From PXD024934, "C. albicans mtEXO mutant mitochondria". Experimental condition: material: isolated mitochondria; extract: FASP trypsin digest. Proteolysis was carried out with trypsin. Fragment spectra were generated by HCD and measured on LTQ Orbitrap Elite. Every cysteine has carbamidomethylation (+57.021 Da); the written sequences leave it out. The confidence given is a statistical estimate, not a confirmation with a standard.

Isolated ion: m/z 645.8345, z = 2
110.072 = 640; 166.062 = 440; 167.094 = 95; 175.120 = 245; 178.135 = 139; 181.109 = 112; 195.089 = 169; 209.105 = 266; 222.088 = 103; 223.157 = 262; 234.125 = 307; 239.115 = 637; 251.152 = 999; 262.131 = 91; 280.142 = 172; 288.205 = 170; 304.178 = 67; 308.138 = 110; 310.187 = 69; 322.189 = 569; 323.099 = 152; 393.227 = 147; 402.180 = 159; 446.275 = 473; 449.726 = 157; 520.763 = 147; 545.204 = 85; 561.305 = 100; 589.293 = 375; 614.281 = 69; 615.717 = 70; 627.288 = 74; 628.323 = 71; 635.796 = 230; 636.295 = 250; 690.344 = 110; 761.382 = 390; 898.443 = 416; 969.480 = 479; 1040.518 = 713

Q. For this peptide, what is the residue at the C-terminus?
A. Arginine, R.

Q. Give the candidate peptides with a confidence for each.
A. LHAAHAEDTGLR
Confidence: high, 99%

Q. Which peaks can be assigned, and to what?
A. y1 at 175.120, y2 at 288.205, y4 at 446.275, y5 at 561.305, y6 at 690.344, y7 at 761.382, y8 at 898.443, y8²⁺ at 449.726, y9 at 969.480, y10 at 1040.518, y10²⁺ at 520.763, y11²⁺ at 589.293, b2 at 251.152, b3 at 322.189, b4 at 393.227, b3-H2O at 304.178, a2 at 223.157, internal HA-CO at 181.109, internal HA at 209.105, internal HAA at 280.142, immonium H at 110.072

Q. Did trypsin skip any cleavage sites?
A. Zero missed sites.

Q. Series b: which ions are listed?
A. b2, b3 and b4.